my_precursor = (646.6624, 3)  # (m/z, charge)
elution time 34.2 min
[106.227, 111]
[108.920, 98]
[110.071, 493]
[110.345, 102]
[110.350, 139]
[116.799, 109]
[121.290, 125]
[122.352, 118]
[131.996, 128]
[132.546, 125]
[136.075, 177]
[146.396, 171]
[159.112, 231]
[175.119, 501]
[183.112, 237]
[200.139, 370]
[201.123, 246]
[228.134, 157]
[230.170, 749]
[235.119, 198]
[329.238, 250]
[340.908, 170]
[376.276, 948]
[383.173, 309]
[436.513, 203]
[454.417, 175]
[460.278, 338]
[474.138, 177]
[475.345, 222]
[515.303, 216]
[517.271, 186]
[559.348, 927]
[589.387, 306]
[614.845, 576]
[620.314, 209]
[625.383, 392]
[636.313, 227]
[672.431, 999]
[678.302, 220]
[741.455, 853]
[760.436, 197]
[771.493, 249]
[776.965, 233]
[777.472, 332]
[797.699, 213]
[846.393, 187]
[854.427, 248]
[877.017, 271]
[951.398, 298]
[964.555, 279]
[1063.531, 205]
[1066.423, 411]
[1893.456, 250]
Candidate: (tmt)-VMVIVTDGESHDNHR [near certain, 99%]
Modified residues: a TMT 6/10/11-plex tag on the N-terminus; Elemental formula: C78[13C]4H133N24[15N]O27S; Monoisotopic mass: 1936.9628 Da; Precursor mass error: +1.3 ppm; Share of listed intensity explained: 36%; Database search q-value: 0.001; Source protein: VWFA domain-containing protein (ITGA1, A0ABI7XSL0); Residues: 286-300; Neutral mass: 1936.965 Da; Residues the ladder does not order: G8-E9, H11-H14
Identified fragments: {"672.431": "b4", "559.348": "b3", "230.170": "intact tag", "175.119": "y1", "110.071": "imm. H", "1066.423": "y9", "460.278": "b2", "383.173": "y6^2+", "951.398": "y8", "329.238": "b1", "771.493": "b5", "678.302": "y5"}

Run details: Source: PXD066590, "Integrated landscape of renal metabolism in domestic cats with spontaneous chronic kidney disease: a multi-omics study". Source species: Felis catus. Sample conditions: material: kidney medulla. Proteolysis: trypsin. For these measurements the instrument was Orbitrap Fusion Lumos.